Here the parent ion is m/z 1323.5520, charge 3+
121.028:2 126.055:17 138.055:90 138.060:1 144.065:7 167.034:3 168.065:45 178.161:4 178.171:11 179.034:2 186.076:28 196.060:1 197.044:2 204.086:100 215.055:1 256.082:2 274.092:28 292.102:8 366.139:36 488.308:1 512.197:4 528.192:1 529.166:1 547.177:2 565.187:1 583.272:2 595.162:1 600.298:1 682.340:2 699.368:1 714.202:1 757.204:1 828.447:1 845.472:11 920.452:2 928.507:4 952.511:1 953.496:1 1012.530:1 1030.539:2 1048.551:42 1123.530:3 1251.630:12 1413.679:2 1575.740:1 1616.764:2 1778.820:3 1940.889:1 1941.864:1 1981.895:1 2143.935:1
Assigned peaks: 488.308: y4, 600.298: b6, 699.368: b7, 583.272: b6-NH3, 682.340: b7-NH3, 138.055: oxonium HexNAc fragment, 144.065: oxonium HexNAc fragment, 168.065: oxonium HexNAc-2H2O, 186.076: oxonium HexNAc-H2O, 204.086: oxonium HexNAc, 274.092: oxonium NeuAc-H2O, 292.102: oxonium NeuAc, 366.139: oxonium HexHexNAc, 512.197: oxonium HexHexNAcFuc, 528.192: oxonium Hex2HexNAc, 845.472: Y0, 1048.551: Y1, 1251.630: Y2, 1413.679: Y3, 1575.740: Y4
Peptide: ANATIEVK carrying about 3123 Da of N-glycan of unsettled composition, very likely
Measured neutral mass: 3967.634 Da

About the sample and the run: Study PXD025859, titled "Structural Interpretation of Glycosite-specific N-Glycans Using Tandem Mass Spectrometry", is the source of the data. Experimental condition: organism: Mus musculus; material: brain; treatment: untreated; extract: C18 desalting, MAX then HILIC glycopeptide enrichment. Enzymatic digestion was performed using trypsin. Measured on Orbitrap Fusion Lumos (HCD).